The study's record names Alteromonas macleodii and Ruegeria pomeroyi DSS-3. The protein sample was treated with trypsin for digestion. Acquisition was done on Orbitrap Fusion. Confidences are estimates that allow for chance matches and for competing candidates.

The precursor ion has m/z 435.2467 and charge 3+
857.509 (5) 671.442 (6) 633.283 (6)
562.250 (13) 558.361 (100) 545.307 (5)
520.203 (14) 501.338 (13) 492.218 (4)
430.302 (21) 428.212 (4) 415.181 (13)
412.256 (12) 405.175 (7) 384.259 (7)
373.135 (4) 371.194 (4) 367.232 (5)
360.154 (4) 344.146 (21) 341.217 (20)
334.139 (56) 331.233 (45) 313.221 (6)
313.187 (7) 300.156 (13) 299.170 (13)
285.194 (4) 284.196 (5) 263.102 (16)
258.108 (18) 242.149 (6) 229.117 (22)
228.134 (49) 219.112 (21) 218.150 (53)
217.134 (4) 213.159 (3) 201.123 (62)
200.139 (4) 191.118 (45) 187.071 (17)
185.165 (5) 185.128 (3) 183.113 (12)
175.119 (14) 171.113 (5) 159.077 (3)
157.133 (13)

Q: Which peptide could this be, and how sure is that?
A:
#1 AFDIDALGAVLAK (0.99)

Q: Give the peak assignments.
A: 157.133 = internal AL-CO, 159.077 = internal DA-CO, 171.113 = internal LG, 185.128 = internal AL, 185.165 = internal VL-CO, 187.071 = internal DA, 191.118 = a(2), 200.139 = y(2)-H2O, 201.123 = y(2)-NH3, 213.159 = internal VL, 218.150 = y(2), 219.112 = b(2), 228.134 = internal GAV, 229.117 = internal DI, 242.149 = internal ALG, 263.102 = internal FD, 284.196 = internal AVL, 300.156 = internal IDA, 313.187 = internal ALGA, 313.221 = y(3)-H2O, 331.233 = y(3), 334.139 = b(3), 341.217 = internal LGAV, 344.146 = internal DID, 415.181 = internal DIDA, 430.302 = y(4), 501.338 = y(5), 558.361 = y(6), 562.250 = b(5), 633.283 = b(6), 671.442 = y(7), 857.509 = y(9)

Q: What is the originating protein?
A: Saccharopine dehydrogenase, putative (SPO3309, Q5LNA3, Ruegeria pomeroyi), residues 49 to 61.

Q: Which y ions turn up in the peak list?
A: y2, y3, y4, y5, y6, y7 and y9.

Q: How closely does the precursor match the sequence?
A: Since the calculated m/z is 435.2467, the error works out to -0.1 ppm.

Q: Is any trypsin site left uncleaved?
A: None present.